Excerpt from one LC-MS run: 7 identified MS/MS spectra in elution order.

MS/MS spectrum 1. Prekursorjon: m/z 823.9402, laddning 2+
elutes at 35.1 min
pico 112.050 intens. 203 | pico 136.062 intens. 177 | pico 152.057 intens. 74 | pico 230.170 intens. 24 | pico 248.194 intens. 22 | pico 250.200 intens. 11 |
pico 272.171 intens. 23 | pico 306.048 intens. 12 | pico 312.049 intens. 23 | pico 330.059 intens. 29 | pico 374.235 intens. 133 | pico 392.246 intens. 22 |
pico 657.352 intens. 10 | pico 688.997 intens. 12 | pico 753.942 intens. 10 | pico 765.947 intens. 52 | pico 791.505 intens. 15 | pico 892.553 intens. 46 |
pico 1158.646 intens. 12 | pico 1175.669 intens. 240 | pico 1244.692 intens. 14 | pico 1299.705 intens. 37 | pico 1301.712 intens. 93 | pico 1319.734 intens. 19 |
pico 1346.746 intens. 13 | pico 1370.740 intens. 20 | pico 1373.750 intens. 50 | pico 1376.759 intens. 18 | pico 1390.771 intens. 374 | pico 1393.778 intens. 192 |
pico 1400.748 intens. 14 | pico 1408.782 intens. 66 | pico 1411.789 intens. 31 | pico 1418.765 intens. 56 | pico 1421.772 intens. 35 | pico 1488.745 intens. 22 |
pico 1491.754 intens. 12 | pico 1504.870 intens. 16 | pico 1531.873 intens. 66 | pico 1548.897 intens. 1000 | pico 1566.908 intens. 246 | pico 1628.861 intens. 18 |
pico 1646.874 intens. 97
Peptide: [+304.2071]-S[+79.9663]PGETSK[+304.2071]PR
Match probability: 0.90
Not ruled out: none in contention
Order not fixed by the main ion series: P2-E4, S6-K7, P8-R9
Peak assignments:
y2: 272.171
y4: 791.505
y5: 892.553
y8: 1175.669
y8-NH3: 1158.646
b4-H3PO4: 657.352
precursor: 1646.874

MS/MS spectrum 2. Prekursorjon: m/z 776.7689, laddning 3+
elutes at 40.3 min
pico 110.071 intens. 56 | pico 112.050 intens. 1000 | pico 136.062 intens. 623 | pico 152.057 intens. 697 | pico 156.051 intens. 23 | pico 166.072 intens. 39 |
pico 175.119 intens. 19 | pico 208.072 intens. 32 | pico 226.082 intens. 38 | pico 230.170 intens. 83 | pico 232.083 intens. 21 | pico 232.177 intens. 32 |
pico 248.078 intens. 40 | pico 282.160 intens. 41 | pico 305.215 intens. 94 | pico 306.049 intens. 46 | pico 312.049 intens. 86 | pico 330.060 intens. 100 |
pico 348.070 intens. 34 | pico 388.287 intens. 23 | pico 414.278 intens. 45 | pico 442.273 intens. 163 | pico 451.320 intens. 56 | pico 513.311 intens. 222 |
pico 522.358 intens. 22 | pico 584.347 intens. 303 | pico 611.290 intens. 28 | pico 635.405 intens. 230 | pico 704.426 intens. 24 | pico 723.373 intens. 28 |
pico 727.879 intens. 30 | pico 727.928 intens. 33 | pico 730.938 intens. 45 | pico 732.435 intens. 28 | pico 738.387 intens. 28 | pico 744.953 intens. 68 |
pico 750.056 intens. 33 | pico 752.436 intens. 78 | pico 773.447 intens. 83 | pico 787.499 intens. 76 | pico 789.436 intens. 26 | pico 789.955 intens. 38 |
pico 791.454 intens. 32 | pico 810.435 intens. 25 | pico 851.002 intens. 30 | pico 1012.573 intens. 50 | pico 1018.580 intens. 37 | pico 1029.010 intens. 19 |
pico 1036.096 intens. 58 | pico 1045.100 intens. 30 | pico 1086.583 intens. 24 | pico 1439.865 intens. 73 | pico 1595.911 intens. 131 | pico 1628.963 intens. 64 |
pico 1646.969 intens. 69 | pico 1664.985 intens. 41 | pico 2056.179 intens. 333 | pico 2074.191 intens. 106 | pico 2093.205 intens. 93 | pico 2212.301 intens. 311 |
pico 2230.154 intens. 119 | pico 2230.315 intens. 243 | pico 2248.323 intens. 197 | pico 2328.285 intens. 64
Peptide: [+304.2071]-HAAPAPSAK[+304.2071]SS[+79.9663]PSK[+304.2071]
Match probability: 0.90
Not ruled out: [+304.2071]-HAAPAPSAK[+304.2071]S[+79.9663]SPSK[+304.2071] [0.10]
Order not fixed by the main ion series: P4-A5, P6-K9, S10-S11, P12-S13
Peak assignments, taking the likeliest candidate:
y1: 451.320
y3: 635.405
b1: 442.273
b2: 513.311
b3: 584.347
b5: 752.436
b9: 1439.865
y4-H3PO4: 704.426
y5-H3PO4: 791.454
y11-H3PO4: 1646.969
b11-H3PO4: 1595.911
a1: 414.278
precursor: 2328.285
imm(H): 110.071
cleaved tag: 305.215

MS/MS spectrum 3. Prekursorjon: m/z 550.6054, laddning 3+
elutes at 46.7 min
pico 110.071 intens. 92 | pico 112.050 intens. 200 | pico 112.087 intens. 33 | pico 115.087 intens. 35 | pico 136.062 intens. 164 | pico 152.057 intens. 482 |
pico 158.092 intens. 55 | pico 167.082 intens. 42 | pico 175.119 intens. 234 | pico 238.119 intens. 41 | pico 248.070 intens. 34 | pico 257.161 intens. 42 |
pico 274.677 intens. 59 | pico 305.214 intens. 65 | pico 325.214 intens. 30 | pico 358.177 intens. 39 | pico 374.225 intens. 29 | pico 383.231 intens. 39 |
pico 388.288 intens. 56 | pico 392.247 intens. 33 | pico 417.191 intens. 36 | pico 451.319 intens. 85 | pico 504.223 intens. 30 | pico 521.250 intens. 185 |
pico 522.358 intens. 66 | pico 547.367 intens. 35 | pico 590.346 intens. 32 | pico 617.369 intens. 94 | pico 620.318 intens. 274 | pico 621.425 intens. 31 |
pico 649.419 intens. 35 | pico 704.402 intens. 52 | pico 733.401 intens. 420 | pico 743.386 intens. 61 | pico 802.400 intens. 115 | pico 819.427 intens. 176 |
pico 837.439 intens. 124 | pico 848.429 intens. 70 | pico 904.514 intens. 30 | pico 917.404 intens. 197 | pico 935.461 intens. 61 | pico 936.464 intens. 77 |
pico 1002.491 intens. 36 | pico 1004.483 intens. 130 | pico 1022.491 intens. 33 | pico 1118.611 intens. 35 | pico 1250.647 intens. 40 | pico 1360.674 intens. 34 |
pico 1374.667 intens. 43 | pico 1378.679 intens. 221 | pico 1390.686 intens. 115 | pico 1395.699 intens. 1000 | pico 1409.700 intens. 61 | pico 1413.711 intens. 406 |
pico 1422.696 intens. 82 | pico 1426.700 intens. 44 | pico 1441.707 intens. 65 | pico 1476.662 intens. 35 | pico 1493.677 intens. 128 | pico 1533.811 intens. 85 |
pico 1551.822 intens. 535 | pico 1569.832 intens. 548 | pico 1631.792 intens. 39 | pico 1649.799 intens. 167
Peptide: [+304.2071]-SRS[+79.9663]SDIVSC[+57.0215]VR
Match probability: 0.95
Not ruled out: none in contention
Order not fixed by the main ion series: S8-V10
Peak assignments:
y1: 175.119
y4: 521.250
y5: 620.318
y6: 733.401
y7: 848.429
y8: 935.461
b1: 392.247
b2(2+): 274.677
b3(2+): 358.177
b5: 917.404
y1-NH3: 158.092
y2-NH3: 257.161
y3-NH3: 417.191
y4-NH3: 504.223
y9-H3PO4: 1004.483
b3-H3PO4: 617.369
b4-H3PO4: 704.402
b5-H3PO4: 819.427
b8-H3PO4: 1118.611
precursor: 1649.799
imm(R-NH3): 112.087
cleaved tag: 305.214

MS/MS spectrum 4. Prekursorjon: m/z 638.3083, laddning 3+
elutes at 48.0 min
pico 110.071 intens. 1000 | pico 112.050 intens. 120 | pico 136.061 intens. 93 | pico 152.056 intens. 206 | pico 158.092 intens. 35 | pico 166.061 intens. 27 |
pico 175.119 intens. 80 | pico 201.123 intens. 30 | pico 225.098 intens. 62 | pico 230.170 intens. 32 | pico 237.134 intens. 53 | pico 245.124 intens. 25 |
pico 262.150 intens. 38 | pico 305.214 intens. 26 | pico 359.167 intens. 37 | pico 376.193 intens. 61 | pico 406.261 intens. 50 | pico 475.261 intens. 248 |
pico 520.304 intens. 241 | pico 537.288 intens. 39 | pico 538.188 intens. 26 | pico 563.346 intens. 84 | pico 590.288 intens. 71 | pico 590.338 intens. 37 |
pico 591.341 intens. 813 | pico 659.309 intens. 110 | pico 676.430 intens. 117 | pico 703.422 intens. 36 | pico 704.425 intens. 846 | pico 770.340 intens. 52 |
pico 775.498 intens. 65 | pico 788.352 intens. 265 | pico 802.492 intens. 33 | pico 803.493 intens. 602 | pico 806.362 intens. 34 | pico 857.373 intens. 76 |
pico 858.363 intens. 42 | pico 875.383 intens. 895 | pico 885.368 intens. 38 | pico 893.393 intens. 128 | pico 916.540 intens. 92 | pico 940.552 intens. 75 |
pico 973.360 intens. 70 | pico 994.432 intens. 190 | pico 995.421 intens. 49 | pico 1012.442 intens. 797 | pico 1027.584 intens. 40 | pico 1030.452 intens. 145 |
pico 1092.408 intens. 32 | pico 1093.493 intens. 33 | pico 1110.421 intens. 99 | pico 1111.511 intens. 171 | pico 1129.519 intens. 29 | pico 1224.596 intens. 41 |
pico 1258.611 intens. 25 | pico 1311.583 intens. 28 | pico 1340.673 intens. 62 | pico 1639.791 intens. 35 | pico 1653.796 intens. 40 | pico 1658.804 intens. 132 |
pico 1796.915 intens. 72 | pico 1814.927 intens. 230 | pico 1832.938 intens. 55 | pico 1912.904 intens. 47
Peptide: [+304.2071]-TNALVHSES[+79.9663]DVNSR
Match probability: 0.98
Not ruled out: none in contention
Order not fixed by the main ion series: E8-S9
Peak assignments:
y1: 175.119
y2: 262.150
y3: 376.193
y4: 475.261
y5: 590.288
y8: 973.360
y9: 1110.421
b1: 406.261
b2: 520.304
b3: 591.341
b4: 704.425
b5: 803.493
b6: 940.552
b7: 1027.584
y1-NH3: 158.092
y2-NH3: 245.124
y3-NH3: 359.167
y6-H3PO4: 659.309
y7-H3PO4: 788.352
y8-H3PO4: 875.383
y9-H3PO4: 1012.442
y9-H2O: 1092.408
y10-H3PO4: 1111.511
y11-H3PO4: 1224.596
b10-H3PO4: 1340.673
a3: 563.346
a4: 676.430
a5: 775.498
precursor: 1912.904
internal HS: 225.098
internal VH: 237.134
imm(H): 110.071
cleaved tag: 305.214

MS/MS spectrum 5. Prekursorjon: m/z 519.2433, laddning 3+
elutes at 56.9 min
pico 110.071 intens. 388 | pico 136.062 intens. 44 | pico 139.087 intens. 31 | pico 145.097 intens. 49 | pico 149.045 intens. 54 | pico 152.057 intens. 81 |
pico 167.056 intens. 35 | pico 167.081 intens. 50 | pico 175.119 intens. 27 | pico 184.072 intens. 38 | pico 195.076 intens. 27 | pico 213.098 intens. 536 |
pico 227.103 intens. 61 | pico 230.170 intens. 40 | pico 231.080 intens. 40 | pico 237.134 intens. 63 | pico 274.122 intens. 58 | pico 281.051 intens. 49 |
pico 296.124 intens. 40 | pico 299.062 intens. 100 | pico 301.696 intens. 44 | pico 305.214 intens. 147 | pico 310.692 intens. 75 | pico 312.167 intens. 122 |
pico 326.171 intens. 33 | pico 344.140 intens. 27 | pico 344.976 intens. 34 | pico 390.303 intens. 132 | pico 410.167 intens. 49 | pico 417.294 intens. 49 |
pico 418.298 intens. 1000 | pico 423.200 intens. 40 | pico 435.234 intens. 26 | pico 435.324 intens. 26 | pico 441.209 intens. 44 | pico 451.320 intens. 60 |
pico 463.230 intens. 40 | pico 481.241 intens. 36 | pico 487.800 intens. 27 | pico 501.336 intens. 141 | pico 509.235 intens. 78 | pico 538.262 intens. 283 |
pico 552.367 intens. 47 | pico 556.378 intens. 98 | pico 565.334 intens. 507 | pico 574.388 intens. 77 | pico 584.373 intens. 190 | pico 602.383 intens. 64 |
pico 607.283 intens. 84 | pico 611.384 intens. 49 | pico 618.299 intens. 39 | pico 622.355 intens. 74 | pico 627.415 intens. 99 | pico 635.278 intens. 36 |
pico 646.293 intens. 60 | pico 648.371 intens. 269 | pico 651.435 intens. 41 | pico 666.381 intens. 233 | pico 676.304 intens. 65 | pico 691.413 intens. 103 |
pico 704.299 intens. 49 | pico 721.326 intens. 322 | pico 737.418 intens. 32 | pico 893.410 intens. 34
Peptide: [+304.2071]-LM[+15.9949]TANS[+79.9663]PEVHG
Match probability: 0.99
Not ruled out: none in contention
Order not fixed by the main ion series: N5-S6, H10-G11
Peak assignments:
y2: 213.098
y3: 312.167
y4: 441.209
y5: 538.262
b1: 418.298
b2: 565.334
b3: 666.381
b4: 737.418
y4-H2O: 423.200
y6-H3PO4: 607.283
y7-H3PO4: 721.326
y9-H3PO4: 893.410
b2-CH4SO: 501.336
b3-CH4SO: 602.383
b3-H2O: 648.371
a1: 390.303
internal PE: 227.103
internal VH: 237.134
internal PEV: 326.171
internal PEVH: 463.230
imm(H): 110.071
cleaved tag: 305.214

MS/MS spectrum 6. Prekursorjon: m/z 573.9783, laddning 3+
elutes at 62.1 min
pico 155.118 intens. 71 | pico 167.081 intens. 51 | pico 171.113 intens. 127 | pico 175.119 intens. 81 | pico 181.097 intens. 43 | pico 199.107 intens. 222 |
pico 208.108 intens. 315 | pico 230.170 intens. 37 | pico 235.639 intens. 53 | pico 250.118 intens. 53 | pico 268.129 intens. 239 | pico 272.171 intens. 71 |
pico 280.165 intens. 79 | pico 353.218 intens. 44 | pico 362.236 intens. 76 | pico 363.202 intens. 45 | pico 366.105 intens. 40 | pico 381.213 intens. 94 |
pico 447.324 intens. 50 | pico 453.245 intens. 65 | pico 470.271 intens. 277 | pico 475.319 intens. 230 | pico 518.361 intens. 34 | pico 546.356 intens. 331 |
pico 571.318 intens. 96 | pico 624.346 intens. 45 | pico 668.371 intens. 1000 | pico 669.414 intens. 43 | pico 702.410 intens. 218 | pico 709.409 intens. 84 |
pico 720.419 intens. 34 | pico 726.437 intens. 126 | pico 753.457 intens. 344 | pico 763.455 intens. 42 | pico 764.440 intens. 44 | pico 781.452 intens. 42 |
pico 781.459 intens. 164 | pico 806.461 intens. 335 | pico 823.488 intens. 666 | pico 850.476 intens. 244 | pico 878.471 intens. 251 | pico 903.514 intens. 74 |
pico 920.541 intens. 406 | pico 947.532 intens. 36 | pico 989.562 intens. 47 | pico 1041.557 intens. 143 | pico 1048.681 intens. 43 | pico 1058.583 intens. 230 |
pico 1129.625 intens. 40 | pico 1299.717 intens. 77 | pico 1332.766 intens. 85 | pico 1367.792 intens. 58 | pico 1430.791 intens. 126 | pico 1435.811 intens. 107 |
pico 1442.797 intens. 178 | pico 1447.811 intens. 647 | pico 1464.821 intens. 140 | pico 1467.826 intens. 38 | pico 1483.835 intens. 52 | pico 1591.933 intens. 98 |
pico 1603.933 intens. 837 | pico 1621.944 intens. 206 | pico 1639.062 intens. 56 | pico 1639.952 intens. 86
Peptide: [+304.2071]-GLASS[+79.9663]PPGGALRPR
Match probability: 0.90
Not ruled out: [+304.2071]-GLAS[+79.9663]SPPGGALRPR [0.10]
Order not fixed by the main ion series: S4-S5, G9-R12
Peak assignments, taking the likeliest candidate:
y1: 175.119
y2: 272.171
y6: 669.414
y7: 726.437
y8: 823.488
y9: 920.541
b1: 362.236
b2: 475.319
b3: 546.356
y7-NH3: 709.409
y8-NH3: 806.461
y9-NH3: 903.514
y10-H3PO4: 989.562
b5-H3PO4: 702.410
a2: 447.324
a3: 518.361

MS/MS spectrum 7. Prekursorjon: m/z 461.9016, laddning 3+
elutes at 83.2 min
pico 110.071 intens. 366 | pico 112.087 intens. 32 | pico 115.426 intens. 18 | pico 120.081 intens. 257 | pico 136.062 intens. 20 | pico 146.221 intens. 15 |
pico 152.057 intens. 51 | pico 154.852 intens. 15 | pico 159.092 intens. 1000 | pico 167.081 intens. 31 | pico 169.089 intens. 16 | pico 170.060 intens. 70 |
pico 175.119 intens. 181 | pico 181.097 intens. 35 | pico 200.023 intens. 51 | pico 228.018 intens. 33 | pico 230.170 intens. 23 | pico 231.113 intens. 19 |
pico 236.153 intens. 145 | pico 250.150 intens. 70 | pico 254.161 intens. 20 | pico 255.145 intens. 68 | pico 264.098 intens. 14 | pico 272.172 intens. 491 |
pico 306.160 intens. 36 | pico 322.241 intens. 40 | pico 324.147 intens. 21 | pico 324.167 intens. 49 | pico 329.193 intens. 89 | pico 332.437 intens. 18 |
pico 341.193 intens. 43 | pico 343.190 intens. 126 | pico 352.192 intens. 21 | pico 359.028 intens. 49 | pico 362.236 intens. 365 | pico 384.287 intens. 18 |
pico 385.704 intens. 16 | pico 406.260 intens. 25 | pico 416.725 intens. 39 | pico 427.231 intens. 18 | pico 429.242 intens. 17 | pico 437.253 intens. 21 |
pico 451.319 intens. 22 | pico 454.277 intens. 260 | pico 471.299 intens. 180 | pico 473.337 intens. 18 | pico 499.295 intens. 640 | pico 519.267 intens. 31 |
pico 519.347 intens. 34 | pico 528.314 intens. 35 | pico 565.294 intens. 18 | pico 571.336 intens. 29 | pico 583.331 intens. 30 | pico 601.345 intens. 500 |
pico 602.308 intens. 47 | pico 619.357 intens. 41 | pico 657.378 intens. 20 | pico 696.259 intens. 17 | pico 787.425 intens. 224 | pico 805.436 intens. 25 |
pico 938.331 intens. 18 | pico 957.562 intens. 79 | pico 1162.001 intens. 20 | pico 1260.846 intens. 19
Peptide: [+304.2071]-GHWFLS[+79.9663]PR
Match probability: 0.99
Not ruled out: none in contention
Order not fixed by the main ion series: L5-S6
Peak assignments:
y1: 175.119
y2: 272.172
b1: 362.236
b2: 499.295
b2(2+): 250.150
b3(2+): 343.190
b4(2+): 416.725
y2-H2O: 254.161
y2-NH3: 255.145
y3-H3PO4: 341.193
y4-H3PO4: 454.277
y5-H3PO4: 601.345
y6-H3PO4: 787.425
a2: 471.299
a3: 657.378
precursor-H3PO4(3+): 429.242
internal HW: 324.147
imm(H): 110.071
imm(R-NH3): 112.087
imm(F): 120.081
imm(W): 159.092

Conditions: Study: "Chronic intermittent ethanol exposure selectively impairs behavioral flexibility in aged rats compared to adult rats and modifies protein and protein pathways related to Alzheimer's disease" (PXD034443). The specimen is from Rattus norvegicus. The sample: material: hippocampus; time: young adult (8 weeks old at start); extract: phosphopeptide enrichment; tmt mix: ethanol gavage and water gavage rats; fraction: 10. Protein digestion was performed with trypsin. The instrument used was Q Exactive HF.